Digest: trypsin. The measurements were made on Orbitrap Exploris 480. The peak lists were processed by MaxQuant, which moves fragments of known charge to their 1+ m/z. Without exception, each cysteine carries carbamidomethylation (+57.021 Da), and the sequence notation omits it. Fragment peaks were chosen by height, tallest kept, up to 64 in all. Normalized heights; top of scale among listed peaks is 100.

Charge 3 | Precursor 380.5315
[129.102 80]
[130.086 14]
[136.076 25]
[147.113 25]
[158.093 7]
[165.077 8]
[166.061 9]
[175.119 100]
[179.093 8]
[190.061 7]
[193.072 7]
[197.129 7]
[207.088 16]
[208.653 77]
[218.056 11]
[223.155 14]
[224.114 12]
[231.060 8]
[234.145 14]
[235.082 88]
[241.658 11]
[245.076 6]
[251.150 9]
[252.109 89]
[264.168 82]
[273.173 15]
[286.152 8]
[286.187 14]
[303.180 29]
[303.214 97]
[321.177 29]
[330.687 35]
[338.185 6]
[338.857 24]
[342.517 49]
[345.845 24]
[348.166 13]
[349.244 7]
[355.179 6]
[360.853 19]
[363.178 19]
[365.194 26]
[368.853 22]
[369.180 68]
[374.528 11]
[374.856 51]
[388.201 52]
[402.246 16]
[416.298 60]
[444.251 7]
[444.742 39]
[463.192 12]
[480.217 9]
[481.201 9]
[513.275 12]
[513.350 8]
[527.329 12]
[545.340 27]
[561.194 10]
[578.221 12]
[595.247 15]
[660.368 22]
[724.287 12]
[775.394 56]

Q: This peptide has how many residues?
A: The peptide has 9 residues.

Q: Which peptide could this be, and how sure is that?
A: NHIN(+0.98)N(+0.98)ELKR 0.99

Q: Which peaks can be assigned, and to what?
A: y1-NH3 158.09, y1 175.12, y3^2+ 208.65, HI-CO internal 223.16, a2 224.11, N(+0.98)N(+0.98) internal 231.06, b2-NH3 235.08, N(+0.98)E internal 245.08, HI internal 251.15, b2 252.11, y4-H2O^2+ 264.17, y4^2+ 273.17, y2-NH3 286.19, y2 303.21, y5^2+ 330.69, y8^3+ 342.52, b3-NH3 348.17, b3 365.19, precursor-H2O^3+ 374.53, precursor-NH3^3+ 374.86, y6^2+ 388.20, y3 416.30, y7^2+ 444.74, b4-NH3 463.19, b4 480.22, HIN(+0.98)N(+0.98) internal 481.20, y8^2+ 513.28, y4-H2O 527.33, y4 545.34, b5-NH3 578.22, b5 595.25, y5 660.37, b6 724.29, y6 775.39